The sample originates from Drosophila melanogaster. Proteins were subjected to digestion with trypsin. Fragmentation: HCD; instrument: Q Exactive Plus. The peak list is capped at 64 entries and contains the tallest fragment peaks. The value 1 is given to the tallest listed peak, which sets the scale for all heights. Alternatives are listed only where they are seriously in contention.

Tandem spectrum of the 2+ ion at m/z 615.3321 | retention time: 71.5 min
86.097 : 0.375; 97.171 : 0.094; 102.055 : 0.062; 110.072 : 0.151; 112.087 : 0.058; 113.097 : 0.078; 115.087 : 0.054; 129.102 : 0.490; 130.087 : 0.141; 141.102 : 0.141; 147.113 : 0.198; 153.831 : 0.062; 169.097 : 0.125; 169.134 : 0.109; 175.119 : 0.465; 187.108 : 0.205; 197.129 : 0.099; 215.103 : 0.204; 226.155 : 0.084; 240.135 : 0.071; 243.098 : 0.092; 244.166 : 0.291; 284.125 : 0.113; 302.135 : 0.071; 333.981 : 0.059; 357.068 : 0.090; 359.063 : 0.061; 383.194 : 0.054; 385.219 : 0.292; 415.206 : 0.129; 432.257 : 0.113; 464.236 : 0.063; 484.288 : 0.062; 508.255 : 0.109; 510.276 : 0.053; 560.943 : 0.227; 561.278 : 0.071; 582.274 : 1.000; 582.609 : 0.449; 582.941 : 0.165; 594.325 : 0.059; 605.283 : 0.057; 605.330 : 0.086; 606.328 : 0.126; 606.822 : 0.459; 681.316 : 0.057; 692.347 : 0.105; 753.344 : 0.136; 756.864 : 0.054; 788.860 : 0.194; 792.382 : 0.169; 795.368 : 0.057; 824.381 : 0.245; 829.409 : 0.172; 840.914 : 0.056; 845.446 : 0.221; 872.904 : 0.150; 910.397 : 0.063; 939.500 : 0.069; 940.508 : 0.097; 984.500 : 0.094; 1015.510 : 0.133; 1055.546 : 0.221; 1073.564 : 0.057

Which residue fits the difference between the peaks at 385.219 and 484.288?
It works out to 99.069, which fits valine (V) (residue mass 99.068).

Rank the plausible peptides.
* RIDVLTAGNDR - 0.99

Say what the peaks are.
175.119 -> y1+, 606.822 -> prec-NH3++, 86.097 -> imm(L/I), 385.219 -> b3+, 1055.546 -> b10+, 845.446 -> y8+, 606.328 -> prec-H2O++, 484.288 -> b4+, 112.087 -> imm(R-NH3), 1073.564 -> y10+

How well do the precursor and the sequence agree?
Expected m/z 615.3335; deviation -2.2 ppm.

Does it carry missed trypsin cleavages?
Total missed: 1 (after R1).